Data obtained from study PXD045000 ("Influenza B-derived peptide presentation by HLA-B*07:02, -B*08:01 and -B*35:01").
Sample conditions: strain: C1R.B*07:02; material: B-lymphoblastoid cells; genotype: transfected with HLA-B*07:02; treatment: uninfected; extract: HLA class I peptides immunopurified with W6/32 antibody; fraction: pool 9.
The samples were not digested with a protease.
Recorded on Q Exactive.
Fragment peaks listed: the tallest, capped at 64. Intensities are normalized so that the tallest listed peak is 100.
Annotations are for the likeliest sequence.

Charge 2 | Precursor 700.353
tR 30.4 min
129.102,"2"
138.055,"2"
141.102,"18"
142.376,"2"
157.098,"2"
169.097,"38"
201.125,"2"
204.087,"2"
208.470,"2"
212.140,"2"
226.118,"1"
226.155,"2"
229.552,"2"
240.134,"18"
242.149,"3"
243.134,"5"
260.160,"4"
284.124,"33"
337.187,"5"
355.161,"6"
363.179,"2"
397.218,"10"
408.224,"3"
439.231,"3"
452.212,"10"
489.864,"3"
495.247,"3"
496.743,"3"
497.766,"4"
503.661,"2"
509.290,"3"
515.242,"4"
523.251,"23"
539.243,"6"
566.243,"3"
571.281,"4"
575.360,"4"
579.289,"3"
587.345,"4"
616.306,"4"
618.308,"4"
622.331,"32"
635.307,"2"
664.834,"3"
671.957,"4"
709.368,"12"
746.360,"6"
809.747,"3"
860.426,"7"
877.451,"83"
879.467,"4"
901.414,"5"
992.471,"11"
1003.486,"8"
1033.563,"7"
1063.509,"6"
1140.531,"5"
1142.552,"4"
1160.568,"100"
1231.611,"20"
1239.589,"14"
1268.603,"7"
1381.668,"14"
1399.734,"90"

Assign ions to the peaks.
1160.568 -> y11, 877.451 -> y8, 169.097 -> b2, 284.124 -> int. PAD, 622.331 -> y5, 523.251 -> b6, 1231.611 -> y12, 240.134 -> b3, 141.102 -> a2, 709.368 -> y6, 992.471 -> y9, 397.218 -> y3, 452.212 -> int. PAPAD, 1003.486 -> b11, 860.426 -> y8-17, 1268.603 -> b13, 355.161 -> int. APAD, 1063.509 -> y10, 539.243 -> int. PADPAS, 243.134 -> y2-17, 337.187 -> b4, 1140.531 -> b12, 260.160 -> y2, 1142.552 -> y11-18, 616.306 -> y12^2+, 664.834 -> y13^2+, 408.224 -> b5, 242.149 -> y2-18, 439.231 -> y8^2+, 496.743 -> y9^2+, 363.179 -> int. PQH, 212.140 -> a3, 226.118 -> int. PQ

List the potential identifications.
APAPADPASPQHQL
Probability: 99%

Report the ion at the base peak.
m/z 1160.568 is due to y11, that is, the last 11 residues (PADPASPQHQL), charge 1+.

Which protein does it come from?
Patatin-like phospholipase domain-containing protein 2 (PNPLA2, Q96AD5), residues 468 to 481.